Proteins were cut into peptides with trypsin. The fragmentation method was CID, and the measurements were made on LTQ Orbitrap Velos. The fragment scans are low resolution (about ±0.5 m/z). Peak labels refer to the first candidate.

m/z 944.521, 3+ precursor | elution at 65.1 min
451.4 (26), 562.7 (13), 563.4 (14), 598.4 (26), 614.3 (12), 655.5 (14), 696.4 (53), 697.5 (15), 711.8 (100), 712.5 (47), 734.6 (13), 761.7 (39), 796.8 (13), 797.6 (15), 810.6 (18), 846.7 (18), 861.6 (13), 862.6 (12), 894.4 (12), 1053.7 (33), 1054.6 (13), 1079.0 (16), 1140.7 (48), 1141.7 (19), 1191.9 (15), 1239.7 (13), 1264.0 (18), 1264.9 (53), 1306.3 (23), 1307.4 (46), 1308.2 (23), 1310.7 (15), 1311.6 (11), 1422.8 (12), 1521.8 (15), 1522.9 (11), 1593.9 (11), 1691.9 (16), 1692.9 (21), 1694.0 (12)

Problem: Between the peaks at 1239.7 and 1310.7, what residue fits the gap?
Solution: Measured gap 71.0 versus residue mass 71.0: a match to alanine (A).

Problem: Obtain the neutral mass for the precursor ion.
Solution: 2830.541 Da, found by subtracting 1.00728 from the m/z and multiplying the difference by 3.

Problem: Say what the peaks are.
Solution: y1 = 451.4 | y2 = 598.4 | y4 = 810.6 | y6 = 1053.7 | y7 = 1140.7 | y8 = 1239.7 | y9 = 1310.7 | b3 = 696.4 | b9++ = 655.5 | b10 = 1422.8 | b10++ = 711.8 | b11 = 1521.8 | b11++ = 761.7 | b12++ = 796.8 | b13 = 1691.9 | b13++ = 846.7 | b3 iso1 = 697.5 | y6 iso1 = 1054.6 | y7 iso1 = 1141.7 | y9 iso1 = 1311.6 | b13 iso1 = 1692.9

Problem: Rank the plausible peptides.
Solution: (itraq8)-YDLPPYAANIVAVSQDVLM(ox)K(itraq8), probability 0.99